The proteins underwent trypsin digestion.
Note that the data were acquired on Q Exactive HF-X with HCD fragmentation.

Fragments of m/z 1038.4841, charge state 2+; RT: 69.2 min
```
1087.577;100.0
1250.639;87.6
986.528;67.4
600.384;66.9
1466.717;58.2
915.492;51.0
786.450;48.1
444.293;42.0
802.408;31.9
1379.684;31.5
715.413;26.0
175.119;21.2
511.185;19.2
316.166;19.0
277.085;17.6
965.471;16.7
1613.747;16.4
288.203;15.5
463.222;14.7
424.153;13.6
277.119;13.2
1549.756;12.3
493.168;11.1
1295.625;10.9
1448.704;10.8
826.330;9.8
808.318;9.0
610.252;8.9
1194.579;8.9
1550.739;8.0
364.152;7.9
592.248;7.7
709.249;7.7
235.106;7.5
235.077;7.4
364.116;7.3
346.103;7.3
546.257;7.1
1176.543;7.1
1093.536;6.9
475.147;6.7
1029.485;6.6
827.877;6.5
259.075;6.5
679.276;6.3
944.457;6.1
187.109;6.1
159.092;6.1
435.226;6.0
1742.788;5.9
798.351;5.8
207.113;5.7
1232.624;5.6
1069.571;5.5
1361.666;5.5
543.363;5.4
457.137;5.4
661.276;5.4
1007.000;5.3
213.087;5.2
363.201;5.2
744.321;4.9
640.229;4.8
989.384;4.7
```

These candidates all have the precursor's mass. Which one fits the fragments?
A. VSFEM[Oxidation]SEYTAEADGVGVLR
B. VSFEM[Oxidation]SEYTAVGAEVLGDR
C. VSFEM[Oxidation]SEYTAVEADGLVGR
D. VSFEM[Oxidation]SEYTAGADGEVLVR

A: VSFEM[Oxidation]SEYTAEADGVGVLR.

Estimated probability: 0.99
Identified fragments: y1 = 175.119, b2 = 187.109, int SF-CO = 207.113, int M[Oxidation]S = 235.077, int SF = 235.106, int EM[Oxidation]-H2O = 259.075, int EM[Oxidation] = 277.085, int FE = 277.119, y2 = 288.203, b3-H2O = 316.166, int EM[Oxidation]S = 364.116, int SFE = 364.152, int FEM[Oxidation] = 424.153, a4 = 435.226, y4 = 444.293, b4 = 463.222, int SFEM[Oxidation] = 511.185, y5 = 543.363, b5-CH4SO = 546.257, b5-H2O = 592.248, y6 = 600.384, b5 = 610.252, b6-H2O = 679.276, y7 = 715.413, y8 = 786.450, b7-H2O = 808.318, b7 = 826.330, y9 = 915.492, y10 = 986.528, parent-H2O 2+ = 1029.485, y11-H2O = 1069.571, y11 = 1087.577, y12-H2O = 1232.624, y12 = 1250.639, y13-H2O = 1361.666, y13 = 1379.684, y14-H2O = 1448.704, y14 = 1466.717, y15-CH4SO = 1549.756, y15 = 1613.747, y16 = 1742.788